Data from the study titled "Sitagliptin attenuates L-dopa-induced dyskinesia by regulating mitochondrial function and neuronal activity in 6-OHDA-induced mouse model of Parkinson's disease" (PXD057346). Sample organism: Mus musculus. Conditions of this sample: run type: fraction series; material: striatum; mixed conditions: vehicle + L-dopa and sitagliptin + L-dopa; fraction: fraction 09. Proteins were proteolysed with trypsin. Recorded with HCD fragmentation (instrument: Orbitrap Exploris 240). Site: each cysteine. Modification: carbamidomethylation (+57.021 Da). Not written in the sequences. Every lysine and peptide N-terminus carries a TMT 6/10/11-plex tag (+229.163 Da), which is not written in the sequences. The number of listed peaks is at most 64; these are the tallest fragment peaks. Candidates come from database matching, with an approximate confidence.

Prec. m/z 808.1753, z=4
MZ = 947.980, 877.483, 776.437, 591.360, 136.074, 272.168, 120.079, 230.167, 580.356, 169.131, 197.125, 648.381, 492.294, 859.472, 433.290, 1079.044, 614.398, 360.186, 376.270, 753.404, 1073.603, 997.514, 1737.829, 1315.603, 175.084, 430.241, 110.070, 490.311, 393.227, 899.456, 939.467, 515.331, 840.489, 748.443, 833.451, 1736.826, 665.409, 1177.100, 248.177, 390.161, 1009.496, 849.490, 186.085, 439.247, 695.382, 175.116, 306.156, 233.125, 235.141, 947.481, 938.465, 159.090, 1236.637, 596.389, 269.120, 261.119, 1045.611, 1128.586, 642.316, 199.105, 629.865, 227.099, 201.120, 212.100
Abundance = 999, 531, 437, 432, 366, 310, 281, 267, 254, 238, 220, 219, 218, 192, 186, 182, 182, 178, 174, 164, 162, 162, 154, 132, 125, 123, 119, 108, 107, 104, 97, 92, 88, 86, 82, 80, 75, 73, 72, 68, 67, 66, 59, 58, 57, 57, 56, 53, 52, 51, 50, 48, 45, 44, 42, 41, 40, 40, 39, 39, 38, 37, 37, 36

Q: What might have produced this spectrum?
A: YVVGQTPVYVPYEIRVQAENDFGK (secure, 99%)

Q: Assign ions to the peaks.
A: y1 +K at 376.270, y2 +G at 433.290, y3 +F at 580.356, y4 +D at 695.382, y6 +EN at 938.465, y7 +A at 1009.496, y11 2+ at 753.404, y13 2+ +YE at 899.456, y14 2+ +P at 947.980, y15 2+ +V at 997.514, y16 2+ +Y at 1079.044, y17 2+ +V at 1128.586, y18 2+ +P at 1177.100, b1 +Y at 393.227, b2 +V at 492.294, b3 +V at 591.360, b4 +G at 648.381, b5 +Q at 776.437, b6 +T at 877.483, b8 +PV at 1073.603, y14-NH3 2+ at 939.467, b6-H2O at 859.472, a5 at 748.443, a6 at 849.490, a8 at 1045.611, int. PV-CO at 169.131, int. GQ at 186.085, int. PV at 197.125, int. TP at 199.105, int. PY-CO at 233.125, int. PY at 261.119, int. PVY at 360.186, int. PYE at 390.161, imm(F) at 120.079, imm(Y) at 136.074, whole tag at 230.167

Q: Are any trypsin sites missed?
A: No cut occurred after R15, so the count is 1.

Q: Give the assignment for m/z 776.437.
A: The peak at m/z 776.437 comes from b5, that is, the first 5 residues (YVVGQ), charge 1+.

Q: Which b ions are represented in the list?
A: b1, b2, b3, b4, b5, b6 and b8.

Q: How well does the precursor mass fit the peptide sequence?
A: The calculated m/z equals 808.1879; accordingly, the error equals -15.6 ppm.